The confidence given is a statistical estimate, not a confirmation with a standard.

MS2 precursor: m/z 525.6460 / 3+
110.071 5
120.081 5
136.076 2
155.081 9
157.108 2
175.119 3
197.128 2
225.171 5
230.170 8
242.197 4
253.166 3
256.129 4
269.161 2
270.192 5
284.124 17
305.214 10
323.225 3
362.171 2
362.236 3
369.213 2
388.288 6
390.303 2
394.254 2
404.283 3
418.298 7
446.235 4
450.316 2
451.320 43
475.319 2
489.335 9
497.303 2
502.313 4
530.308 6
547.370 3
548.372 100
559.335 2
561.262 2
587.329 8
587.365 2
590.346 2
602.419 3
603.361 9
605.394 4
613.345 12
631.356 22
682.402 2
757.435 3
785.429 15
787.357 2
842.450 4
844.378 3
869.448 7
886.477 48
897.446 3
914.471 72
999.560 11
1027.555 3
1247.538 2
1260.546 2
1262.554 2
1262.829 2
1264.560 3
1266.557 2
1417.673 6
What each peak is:
136.076,Y immonium
155.081,int PG
175.119,b3-H2O++
242.197,a2
253.166,b2-NH3
256.129,int TPG
270.192,b2
284.124,int PGE
305.214,tag ion
362.171,int PYT
451.320,y1
502.313,a4
530.308,b4
548.372,y2
603.361,a5
613.345,b5-H2O
631.356,b5
757.435,a7
785.429,b7
886.477,a8
897.446,b8-NH3
914.471,b8
999.560,a9
1027.555,b9
Leading candidate: RIPYTPGEIPK[TMTpro] - confident
PTMs: a TMTpro tag on K11 | Monoisotopic mass: 1573.9153 Da | Backbone bonds with an ion: 7 of 10 | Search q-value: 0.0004 | Protein: UDP-glucose 6-dehydrogenase (Ugdh, O70475) | Protein's organism: Mus musculus | Residues whose order the peaks leave open: R1-I2, P3-Y4, P6-G7

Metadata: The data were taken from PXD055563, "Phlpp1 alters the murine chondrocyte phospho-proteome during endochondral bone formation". Species of origin: Mus musculus. Sample details: material: chondrocytes; extract: total protein (unenriched); fraction: 01. The enzyme used for digestion was trypsin. Mass spectrometer: Orbitrap Fusion Lumos.